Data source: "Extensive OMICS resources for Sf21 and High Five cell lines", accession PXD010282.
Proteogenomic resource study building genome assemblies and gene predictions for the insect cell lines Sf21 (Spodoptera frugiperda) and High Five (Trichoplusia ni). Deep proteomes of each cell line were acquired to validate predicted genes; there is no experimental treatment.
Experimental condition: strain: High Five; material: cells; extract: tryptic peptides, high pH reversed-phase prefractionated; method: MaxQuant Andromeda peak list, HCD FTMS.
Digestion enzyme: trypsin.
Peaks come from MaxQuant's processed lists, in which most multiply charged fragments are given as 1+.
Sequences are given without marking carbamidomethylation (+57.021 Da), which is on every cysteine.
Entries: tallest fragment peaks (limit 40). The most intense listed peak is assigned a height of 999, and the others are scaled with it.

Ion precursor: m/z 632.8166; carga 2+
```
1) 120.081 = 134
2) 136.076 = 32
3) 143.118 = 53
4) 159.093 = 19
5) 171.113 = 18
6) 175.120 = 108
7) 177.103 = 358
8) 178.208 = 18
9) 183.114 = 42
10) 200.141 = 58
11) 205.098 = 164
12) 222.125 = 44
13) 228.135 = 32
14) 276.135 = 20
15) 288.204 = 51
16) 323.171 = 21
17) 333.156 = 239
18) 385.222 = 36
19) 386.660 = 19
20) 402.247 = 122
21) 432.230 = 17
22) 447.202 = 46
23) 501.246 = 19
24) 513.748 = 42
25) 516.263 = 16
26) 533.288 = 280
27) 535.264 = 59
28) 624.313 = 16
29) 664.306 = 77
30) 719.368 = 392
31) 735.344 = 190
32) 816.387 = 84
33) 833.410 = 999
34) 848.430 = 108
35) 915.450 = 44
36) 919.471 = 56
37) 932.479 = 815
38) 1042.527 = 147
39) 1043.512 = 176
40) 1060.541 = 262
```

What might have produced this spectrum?
GFQVNWMNLR
Match probability: 99%

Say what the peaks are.
120.081: Imm-F | 159.093: Imm-W | 175.120: y(1) | 177.103: a(2) | 200.141: int. QV-CO | 205.098: b(2) | 228.135: int. QV | 276.135: int. FQ | 288.204: y(2) | 333.156: b(3) | 385.222: y(3)-NH3 | 402.247: y(3) | 432.230: b(4) | 516.263: y(4)-NH3 | 533.288: y(4) | 719.368: y(5) | 816.387: y(6)-NH3 | 833.410: y(6) | 915.450: y(7)-NH3 | 932.479: y(7) | 1043.512: y(8)-NH3 | 1060.541: y(8)

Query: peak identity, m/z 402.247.
m/z 402.247 represents y(3), namely the last 3 residues (NLR), charge 1+.

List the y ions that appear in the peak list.
y1, y2, y3, y4, y5, y6, y7 and y8.

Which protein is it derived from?
Probable cGMP 3',5'-cyclic phosphodiesterase subunit delta (LOC118263372, A0A2H1VGT6, Spodoptera frugiperda), residues 21 to 30 (not unique: other genes encoding it, 1).